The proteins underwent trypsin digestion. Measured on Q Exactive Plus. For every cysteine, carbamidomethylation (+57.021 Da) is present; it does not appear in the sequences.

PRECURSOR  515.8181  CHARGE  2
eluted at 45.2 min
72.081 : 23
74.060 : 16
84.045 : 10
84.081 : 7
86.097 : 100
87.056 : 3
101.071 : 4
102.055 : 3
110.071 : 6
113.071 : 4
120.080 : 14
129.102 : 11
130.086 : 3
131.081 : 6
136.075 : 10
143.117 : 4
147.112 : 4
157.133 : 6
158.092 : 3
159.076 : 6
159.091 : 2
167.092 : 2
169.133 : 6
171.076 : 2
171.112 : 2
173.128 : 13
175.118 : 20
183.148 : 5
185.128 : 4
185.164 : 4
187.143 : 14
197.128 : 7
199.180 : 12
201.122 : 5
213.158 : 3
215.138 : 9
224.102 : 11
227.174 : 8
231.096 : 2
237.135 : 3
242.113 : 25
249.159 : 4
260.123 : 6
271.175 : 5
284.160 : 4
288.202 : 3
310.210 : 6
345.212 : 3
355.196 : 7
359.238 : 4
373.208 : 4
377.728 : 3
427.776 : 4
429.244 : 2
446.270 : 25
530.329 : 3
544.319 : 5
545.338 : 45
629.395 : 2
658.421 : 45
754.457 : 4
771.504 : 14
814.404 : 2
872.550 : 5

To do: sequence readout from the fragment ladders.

Neutral precursor mass: 1029.622 Da, from m/z 515.8181 at charge 2+.

The y ladder begins at 19.018 (water plus a proton) and is read from the C-terminus:
y1 175.118: +156.100 = R
y2 288.202: +113.084 = L/I
y3 359.238: +71.036 = A
y4 446.270: +87.032 = S
y5 545.338: +99.068 = V
y6 658.421: +113.083 = L/I
y7 771.504: +113.083 = L/I
y8 872.550: +101.046 = T
Step from the final y ion to the whole peptide (MH+): 158.08 = a gap, perhaps A + S, or G + T

Series: b; read from: N-terminus; start: a proton (1.007):
b2 159.076: +158.069 = a gap, perhaps A + S, or G + T
b3 260.123: +101.047 = T
b4 373.208: +113.085 = L/I

The steps fix <158.069>TLLVSALR, where a mass stands for residues that they leave open. I and L are not distinguished.

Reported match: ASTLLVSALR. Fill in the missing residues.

- AS: calculated 158.069, observed 158.069
The whole peptide comes to 1029.618 Da, against 1029.622 measured.

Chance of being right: 99%
Labelled peaks:
- Imm-V, 72.081
- Imm-T, 74.060
- Imm-L/I, 86.097
- a2, 131.081
- internal AL-CO, 157.133
- y1-NH3, 158.092
- b2, 159.076
- y1, 175.118
- internal AL, 185.128
- internal LV-CO, 185.164
- internal TL-CO, 187.143
- internal TL-H2O, 197.128
- internal LL-CO, 199.180
- internal LV, 213.158
- internal TL, 215.138
- internal LL, 227.174
- b3-H2O, 242.113
- b3, 260.123
- y2-NH3, 271.175
- y2, 288.202
- a4, 345.212
- b4-H2O, 355.196
- y3, 359.238
- b4, 373.208
- y8-H2O^2+, 427.776
- y4-NH3, 429.244
- y4, 446.270
- y5, 545.338
- y6, 658.421
- y7, 771.504
- y8, 872.550